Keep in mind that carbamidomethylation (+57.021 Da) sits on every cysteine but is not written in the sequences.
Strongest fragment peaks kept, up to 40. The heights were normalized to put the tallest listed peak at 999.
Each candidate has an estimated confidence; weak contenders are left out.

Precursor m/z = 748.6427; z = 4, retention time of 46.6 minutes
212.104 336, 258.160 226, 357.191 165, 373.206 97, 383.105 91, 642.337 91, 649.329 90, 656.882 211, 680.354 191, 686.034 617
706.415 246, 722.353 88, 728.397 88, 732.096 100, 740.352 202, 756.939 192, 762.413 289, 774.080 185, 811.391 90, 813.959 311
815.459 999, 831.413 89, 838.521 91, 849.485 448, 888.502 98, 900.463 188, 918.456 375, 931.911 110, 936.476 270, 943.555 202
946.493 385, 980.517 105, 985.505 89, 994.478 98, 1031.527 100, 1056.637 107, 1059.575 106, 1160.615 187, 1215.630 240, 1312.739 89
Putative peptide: VPHSLDLSSPNM[+15.9949]ANTVNAALKPLETLSR (confidence 90%)
Mods: oxidation on M12
Elemental formula: C128H215N37O43S
Monoisotopic mass: 2990.5495 Da
Share of listed intensity explained: 55%
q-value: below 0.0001
Source protein: E3 ubiquitin-protein ligase HUWE1 (HUWE1, Q7Z6Z7)
Protein's organism: Homo sapiens
Precursor neutral mass: 2990.542 Da
Order taken from the database: V1-D6, P10-M12, N17-A19, P22-R28
Fragment matches: 212.104 int PN; 649.329 b6; 656.882 y12++; 686.034 y19+++; 706.415 y13++; 740.352 b14++; 756.939 y14++; 762.413 b7; 813.959 y15++; 815.459 y7; 849.485 y16++; 936.476 b9; 943.555 y8; 1056.637 y9

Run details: The sample was taken from Homo sapiens. Sample details: strain: M9-ENL1; material: cell lysate; extract: neutravidin pull-down with biotinylated micheliolide probe. The protease used was trypsin. The spectra come from Q Exactive Plus, and fragmentation was by HCD.